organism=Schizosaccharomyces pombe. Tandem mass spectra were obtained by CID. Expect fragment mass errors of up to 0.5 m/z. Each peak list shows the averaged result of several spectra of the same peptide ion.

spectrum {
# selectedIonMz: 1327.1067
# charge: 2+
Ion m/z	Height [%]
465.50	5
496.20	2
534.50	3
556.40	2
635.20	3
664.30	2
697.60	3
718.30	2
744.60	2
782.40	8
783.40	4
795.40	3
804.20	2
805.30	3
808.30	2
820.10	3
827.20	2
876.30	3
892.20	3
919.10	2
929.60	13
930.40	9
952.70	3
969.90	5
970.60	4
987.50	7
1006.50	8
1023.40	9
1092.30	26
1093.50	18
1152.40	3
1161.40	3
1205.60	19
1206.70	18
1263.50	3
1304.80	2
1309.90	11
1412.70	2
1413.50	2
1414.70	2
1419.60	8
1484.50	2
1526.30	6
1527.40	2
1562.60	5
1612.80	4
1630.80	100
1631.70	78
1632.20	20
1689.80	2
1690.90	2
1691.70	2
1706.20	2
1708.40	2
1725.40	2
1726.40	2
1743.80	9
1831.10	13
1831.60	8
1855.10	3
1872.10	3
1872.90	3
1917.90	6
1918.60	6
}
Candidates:
1) GANGLC(cam)YSSLPDNVIYFFC(cam)EQAK | 0.99
Formula: C118H173N29O37S2
Calculated mass: 2652.1989 Da
Matched intensity: 70%
Bond coverage: 10 of 22
Organism: Schizosaccharomyces pombe
Stretches of unproven order: G1-Y7, P11-N13, C19-K23
Annotation: 1630.80 [y13+], 1631.70 [y13+ M+1], 1092.30 [y8+], 1205.60 [y9+], 1093.50 [y8+ M+1], 1206.70 [y9+ M+1], 929.60 [y7+], 1831.10 [y15+], 1023.40 [b10+], 930.40 [y7+ M+1], 1743.80 [y14+], 782.40 [y6+], 1006.50 [b10-NH3+], 1917.90 [y16+], 1612.80 [y13-H2O+], 783.40 [y6+ M+1], 795.40 [a8+], 805.30 [b8-H2O+], 892.20 [b9-H2O+], 635.20 [y5+], 1872.10 [b17+], 1872.90 [b17+ M+1], 1304.80 [y10+], 556.40 [b6-NH3+], 718.30 [b7-H2O+]